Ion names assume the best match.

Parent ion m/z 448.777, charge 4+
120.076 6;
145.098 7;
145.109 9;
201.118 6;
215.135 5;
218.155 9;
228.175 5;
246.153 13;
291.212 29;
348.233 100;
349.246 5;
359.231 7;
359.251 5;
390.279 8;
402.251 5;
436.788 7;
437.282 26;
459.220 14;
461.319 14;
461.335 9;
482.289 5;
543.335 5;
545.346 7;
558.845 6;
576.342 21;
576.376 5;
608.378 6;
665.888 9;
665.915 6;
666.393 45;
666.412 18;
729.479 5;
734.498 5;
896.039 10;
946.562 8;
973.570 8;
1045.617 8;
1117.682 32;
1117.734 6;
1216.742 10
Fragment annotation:
291.212,y1 +K(itraq4)
348.233,y2 +G
461.319,y3 +I
576.342,y4 +D
246.153,b1 +(itraq4)-T
437.282,b5++
1117.682,b7 +PF
1216.742,b8 +V
666.393,b9++ +D
459.220,internal PFVD
145.109,cleaved tag
Ranked matches:
1) (itraq4)-TILEK(itraq4)PFVDIGK(itraq4) (99%)
Modified residues: an iTRAQ 4-plex tag on the N-terminus, an iTRAQ 4-plex tag on K5 and an iTRAQ 4-plex tag on K12 | Matched intensity: 61% | Backbone bonds with an ion: 7 of 11 | Measured neutral mass: 1791.079 Da | Residues the ladder does not order: I2-K5, P6-F7

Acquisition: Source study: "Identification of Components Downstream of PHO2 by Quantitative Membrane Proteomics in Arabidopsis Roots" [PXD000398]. The sample material stems from Arabidopsis thaliana. The study searched for proteins downstream of the ubiquitin-conjugating enzyme PHO2 in Arabidopsis roots. It used iTRAQ-labelled quantitative membrane proteomics, comparing wild type and the pho2 mutant under two phosphate growth conditions, with SCX-fractionated replicate sets. The sample: material: root; fraction: SCX fraction 48. Digestion of the proteins employed trypsin. Analysis was carried out on TripleTOF 5600.